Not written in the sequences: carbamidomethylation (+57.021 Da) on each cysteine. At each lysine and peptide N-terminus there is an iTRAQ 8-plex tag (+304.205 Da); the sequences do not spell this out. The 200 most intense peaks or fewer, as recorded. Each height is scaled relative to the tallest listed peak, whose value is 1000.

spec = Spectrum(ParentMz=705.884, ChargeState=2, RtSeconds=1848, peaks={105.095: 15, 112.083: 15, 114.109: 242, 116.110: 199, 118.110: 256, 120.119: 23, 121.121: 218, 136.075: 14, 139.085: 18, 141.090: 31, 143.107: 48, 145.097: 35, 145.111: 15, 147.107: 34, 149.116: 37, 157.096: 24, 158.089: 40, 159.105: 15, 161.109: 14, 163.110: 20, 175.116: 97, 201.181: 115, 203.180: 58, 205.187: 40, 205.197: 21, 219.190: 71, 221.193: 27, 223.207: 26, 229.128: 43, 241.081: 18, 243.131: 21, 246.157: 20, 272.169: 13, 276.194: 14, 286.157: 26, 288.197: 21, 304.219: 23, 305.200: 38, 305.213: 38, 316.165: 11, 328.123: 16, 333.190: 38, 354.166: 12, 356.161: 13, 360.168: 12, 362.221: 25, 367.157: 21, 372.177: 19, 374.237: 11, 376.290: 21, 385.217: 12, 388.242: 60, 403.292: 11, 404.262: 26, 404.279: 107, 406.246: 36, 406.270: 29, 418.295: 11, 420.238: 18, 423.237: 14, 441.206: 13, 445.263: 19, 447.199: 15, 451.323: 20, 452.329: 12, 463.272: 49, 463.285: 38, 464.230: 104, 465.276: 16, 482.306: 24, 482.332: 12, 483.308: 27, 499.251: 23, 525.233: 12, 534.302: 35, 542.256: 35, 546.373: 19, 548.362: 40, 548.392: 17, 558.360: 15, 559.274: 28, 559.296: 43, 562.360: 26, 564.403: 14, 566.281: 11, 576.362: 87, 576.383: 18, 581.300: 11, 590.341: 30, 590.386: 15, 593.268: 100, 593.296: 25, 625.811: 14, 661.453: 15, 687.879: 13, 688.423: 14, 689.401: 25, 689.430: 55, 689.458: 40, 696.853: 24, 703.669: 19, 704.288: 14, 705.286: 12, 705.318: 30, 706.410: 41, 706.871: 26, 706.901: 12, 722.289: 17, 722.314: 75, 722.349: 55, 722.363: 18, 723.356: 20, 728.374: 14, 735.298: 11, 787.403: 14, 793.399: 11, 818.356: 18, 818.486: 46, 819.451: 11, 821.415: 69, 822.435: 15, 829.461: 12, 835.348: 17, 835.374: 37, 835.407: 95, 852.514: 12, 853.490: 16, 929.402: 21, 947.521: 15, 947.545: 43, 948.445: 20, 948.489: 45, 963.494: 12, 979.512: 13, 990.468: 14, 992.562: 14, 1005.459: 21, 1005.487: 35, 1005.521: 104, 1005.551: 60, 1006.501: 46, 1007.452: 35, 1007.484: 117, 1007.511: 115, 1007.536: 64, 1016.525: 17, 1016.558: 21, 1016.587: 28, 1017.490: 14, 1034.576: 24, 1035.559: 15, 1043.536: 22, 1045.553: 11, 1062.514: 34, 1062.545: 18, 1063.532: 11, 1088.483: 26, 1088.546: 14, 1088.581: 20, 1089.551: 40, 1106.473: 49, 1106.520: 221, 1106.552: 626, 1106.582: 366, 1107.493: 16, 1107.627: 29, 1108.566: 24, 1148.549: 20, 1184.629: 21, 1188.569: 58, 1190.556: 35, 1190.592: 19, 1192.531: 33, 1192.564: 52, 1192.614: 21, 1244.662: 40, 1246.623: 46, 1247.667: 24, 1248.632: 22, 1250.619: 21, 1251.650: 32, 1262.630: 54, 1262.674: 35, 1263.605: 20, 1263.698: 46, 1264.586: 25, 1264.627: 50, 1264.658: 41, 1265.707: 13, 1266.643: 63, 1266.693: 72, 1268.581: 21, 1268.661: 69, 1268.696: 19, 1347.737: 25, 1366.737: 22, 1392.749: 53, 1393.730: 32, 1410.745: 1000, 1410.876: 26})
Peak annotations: 175.116 -> y1 +R; 246.157 -> y2 +A; 464.230 -> y4 +SM; 593.268 -> y5 +E; 722.314 -> y6 +E; 835.407 -> y7 +L; 948.489 -> y8 +I; 1005.487 -> y9 +G; 406.270 -> b1 +T; 463.285 -> b2 +G; 576.362 -> b3 +I; 689.458 -> b4 +L; 818.486 -> b5 +E; 947.545 -> b6 +E; 1034.576 -> b7 +S; 229.128 -> y2-NH3; 360.168 -> y3-NH3; 447.199 -> y4-NH3; 558.360 -> b3-H2O; 1016.558 -> b7-H2O; 548.362 -> a3; 661.453 -> a4; 305.213 -> whole tag; 114.109 -> reporter; 116.110 -> reporter; 118.110 -> reporter; 120.119 -> reporter; 121.121 -> reporter
Ranked matches:
1) TGILEESMAR, very likely
Calculated mass: 1409.7491 Da; Matched intensity: 22%; Backbone bonds with an ion: 9 of 9; Organism: Felis catus; Observed mass: 1409.753 Da

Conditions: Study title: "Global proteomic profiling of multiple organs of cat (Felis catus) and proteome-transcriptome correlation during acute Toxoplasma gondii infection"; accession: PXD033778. The sample was sourced from Felis catus. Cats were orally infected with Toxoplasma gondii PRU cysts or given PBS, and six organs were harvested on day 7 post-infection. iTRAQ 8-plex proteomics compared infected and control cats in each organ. Digested with trypsin. Mass spectrometer: TripleTOF 5600.